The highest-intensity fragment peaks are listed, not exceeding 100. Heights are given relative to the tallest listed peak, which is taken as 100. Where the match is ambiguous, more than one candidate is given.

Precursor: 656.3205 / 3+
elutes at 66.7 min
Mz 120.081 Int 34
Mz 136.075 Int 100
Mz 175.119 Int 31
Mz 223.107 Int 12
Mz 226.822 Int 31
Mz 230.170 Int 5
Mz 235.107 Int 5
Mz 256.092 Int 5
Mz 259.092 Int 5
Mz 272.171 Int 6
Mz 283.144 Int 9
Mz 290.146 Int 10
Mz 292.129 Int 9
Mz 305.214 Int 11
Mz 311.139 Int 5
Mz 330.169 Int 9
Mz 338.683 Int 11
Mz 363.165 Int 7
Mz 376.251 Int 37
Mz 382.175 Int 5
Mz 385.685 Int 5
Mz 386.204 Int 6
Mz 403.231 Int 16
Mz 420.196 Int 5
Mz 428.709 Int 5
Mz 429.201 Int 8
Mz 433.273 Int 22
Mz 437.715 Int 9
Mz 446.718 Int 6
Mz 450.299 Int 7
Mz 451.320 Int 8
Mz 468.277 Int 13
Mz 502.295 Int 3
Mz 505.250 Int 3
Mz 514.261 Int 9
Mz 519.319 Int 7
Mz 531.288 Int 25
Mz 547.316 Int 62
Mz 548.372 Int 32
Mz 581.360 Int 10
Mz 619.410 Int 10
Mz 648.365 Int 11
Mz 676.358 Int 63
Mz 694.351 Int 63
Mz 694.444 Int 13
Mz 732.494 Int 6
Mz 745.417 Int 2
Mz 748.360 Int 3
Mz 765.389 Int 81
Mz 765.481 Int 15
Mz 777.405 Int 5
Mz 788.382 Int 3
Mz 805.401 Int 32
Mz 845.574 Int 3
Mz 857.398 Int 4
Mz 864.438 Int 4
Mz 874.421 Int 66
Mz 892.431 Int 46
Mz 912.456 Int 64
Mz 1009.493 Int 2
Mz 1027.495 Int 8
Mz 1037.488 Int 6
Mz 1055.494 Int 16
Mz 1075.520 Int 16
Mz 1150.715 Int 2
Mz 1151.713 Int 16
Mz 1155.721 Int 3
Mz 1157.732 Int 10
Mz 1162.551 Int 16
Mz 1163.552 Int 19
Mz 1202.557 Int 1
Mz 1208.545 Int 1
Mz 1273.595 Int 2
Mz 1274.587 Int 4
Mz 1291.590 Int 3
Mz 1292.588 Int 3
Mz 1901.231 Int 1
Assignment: [TMTpro]-AGNEESYFAYQLDR (near certain)
Modified residues: a TMTpro tag on the N-terminus
Monoisotopic mass: 1965.9393 Da
Mass error: +0.2 ppm
Share of listed intensity explained: 76%
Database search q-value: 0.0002
Measured neutral mass: 1965.940 Da
Peak labels: imm. F at 120.081 | imm. Y at 136.075 | y1 at 175.119 | AY internal at 235.107 | EE internal at 259.092 | YF-28 internal at 283.144 | y2 at 290.146 | YQ internal at 292.129 | cleaved tag at 305.214 | YF internal at 311.139 | AYQ internal at 363.165 | b1 at 376.251 | YFA internal at 382.175 | y3-17 at 386.204 | y3 at 403.231 | b2 at 433.273 | y4-17 at 514.261 | a3 at 519.319 | y4 at 531.288 | b3 at 547.316 | a4 at 648.365 | b4 at 676.358 | y5 at 694.351 | y6-17 at 748.360 | y6 at 765.389 | a5 at 777.405 | b5 at 805.401 | a6 at 864.438 | b6-18 at 874.421 | b6 at 892.431 | y7 at 912.456 | a7 at 1027.495 | b7-18 at 1037.488 | b7 at 1055.494 | y8 at 1075.520 | y9 at 1162.551 | y9 isotope at 1163.552 | b8 at 1202.557 | b9 at 1273.595 | y10 at 1291.590 | y10 isotope at 1292.588

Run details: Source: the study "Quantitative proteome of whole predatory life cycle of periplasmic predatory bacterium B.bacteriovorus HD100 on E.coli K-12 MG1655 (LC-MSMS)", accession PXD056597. Source species: Bdellovibrio bacteriovorus HD100. Conditions of this sample: strain: HD100 and K-12 MG1655; material: cell pellet; genotype: wild type; medium: Ca/HEPES buffer. Protease for the digest: trypsin. Instrument for these spectra: Orbitrap Fusion Lumos.